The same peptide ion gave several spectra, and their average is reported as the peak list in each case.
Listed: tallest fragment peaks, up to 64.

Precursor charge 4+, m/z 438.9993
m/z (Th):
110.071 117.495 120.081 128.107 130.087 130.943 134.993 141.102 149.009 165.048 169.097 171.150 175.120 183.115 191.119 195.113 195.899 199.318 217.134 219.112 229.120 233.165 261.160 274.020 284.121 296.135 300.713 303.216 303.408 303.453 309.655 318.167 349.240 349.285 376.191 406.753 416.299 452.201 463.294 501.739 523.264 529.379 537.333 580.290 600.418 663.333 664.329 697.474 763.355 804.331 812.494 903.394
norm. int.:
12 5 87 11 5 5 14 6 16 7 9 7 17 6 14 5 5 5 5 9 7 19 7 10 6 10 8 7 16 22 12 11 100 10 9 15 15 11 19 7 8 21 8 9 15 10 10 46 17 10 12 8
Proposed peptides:
1) TGHLNGTFLDPALIKR | 0.99
Modifications: none
Elemental formula: C79H129N23O22
Monoisotopic mass: 1751.9683 Da
Order not shown by the fragments: T1-H3, L4-N5, T7-F8
Ion assignments: y(1) +R (175.120), y(2) +K (303.216), y(3) +I (416.299), y(4) +L (529.379), y(5) +A (600.418), y(5) 2+ (300.713), y(6) +P (697.474), y(6) 2+ (349.240), y(6) 3+ (233.165), y(7) +D (812.494), y(7) 2+ (406.753), y(8) 2+ +L (463.294), b(3) +TGH (296.135), b(5) +LN (523.264), b(6) +G (580.290), b(7)-H2O (663.333), internal PA-CO (141.102), internal PA (169.097), internal LD (229.120), internal FL (261.160), internal DPA (284.121), internal FLD (376.191), imm H (110.071), imm F (120.081)

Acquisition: In terms of species, the sample is from Escherichia coli. These are HCD spectra.